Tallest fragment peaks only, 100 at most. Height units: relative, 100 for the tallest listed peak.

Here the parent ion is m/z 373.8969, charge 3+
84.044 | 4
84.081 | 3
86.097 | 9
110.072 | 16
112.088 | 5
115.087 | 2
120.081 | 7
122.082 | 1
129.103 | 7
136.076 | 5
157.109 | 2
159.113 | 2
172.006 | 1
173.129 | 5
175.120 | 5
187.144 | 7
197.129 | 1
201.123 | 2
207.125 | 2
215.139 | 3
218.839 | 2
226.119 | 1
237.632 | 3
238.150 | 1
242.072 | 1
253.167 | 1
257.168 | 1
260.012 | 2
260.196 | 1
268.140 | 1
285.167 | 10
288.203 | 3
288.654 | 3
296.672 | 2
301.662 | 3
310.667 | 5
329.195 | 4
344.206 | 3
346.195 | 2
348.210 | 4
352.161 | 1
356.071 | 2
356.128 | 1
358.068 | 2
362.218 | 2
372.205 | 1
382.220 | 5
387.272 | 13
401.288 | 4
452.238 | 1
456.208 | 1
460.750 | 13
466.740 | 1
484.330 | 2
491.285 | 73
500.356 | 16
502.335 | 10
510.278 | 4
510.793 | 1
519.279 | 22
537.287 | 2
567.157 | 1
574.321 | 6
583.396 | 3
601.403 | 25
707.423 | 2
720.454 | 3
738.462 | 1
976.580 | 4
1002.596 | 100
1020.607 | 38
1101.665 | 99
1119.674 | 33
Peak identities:
84.044 → Imm-Q-NH3
86.097 → Imm-L/I
110.072 → Imm-H
112.088 → Imm-R-NH3
268.140 → b2-NH3
285.167 → b2
301.662 → b5-H2O++
310.667 → b5++
382.220 → b3
387.272 → y3
491.285 → a4
500.356 → y4
519.279 → b4
583.396 → y5-H2O
601.403 → y5
720.454 → y6-H2O
738.462 → y6
1002.596 → b8
1119.674 → precursor
Possible sequences:
1) RQPHTILRV - firm
Modifications: none; Molecular formula: C49H86N18O12; Monoisotopic mass: 1118.6673 Da; Error: +1.4 ppm; Taxon: Homo sapiens; Neutral mass: 1118.669 Da; Residues the ladder does not order: R1-Q2, L7-R8

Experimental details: Sample: Homo sapiens. Sample conditions: extract: MHC class I immunoprecipitated peptides. Take into account that no protease digestion was applied to these peptides. Instrument used: orbitrap.